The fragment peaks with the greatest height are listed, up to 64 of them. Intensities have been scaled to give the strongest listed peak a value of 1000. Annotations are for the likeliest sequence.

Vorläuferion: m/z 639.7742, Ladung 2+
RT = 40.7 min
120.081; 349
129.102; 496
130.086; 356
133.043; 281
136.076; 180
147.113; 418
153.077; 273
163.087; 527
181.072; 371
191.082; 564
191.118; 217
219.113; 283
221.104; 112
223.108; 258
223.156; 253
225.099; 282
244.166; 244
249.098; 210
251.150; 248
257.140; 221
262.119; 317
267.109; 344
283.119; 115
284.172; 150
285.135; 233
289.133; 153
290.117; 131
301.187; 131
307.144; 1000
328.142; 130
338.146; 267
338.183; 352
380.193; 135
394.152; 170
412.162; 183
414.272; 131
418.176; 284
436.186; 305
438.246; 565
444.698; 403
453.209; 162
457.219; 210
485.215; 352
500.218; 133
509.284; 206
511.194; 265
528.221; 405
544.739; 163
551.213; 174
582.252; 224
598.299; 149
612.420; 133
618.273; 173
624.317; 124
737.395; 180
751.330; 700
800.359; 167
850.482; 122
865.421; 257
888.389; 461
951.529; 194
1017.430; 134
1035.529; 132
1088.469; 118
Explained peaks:
147.113 y1
307.144 y2
436.186 y3
551.213 y4
751.330 y6
888.389 y7
444.698 y7^2
1017.430 y8
1088.469 y9
544.739 y9^2
191.082 b1
262.119 b2
528.221 b4
129.102 y1-18
130.086 y1-17
289.133 y2-18
290.117 y2-17
418.176 y3-18
500.218 y8-18^2
163.087 a1
223.156 HI-28 internal
249.098 EH-18 internal
251.150 HI internal
267.109 EH internal
338.146 AEH internal
338.183 HIS internal
380.193 EHI internal
453.209 HISD internal
120.081 immonium F
133.043 immonium C(cam)
Possible identities:
  (carb)-FAEHISDEC(cam)K (firm, 99%)
Modifications: carbamylation on the N-terminus and carbamidomethylation on C9 | Calculated mass: 1277.5347 Da | Bonds covered: 8 of 9 | From protein: Large ribosomal subunit protein uL3 (RPL3, P39023) | Order taken from the database: I5-S6

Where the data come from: The origin of the sample is Homo sapiens. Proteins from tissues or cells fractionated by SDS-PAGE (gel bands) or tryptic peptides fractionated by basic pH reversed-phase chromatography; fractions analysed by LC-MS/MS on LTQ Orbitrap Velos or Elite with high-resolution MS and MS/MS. The sample: clinical group: histologically normal; time: adult; material: CD4+ T cells; extract: basic reversed-phase peptide fractionation; method: basic reversed-phase fractionation, LTQ Orbitrap Elite; fraction: 24. Fragmentation technique: HCD.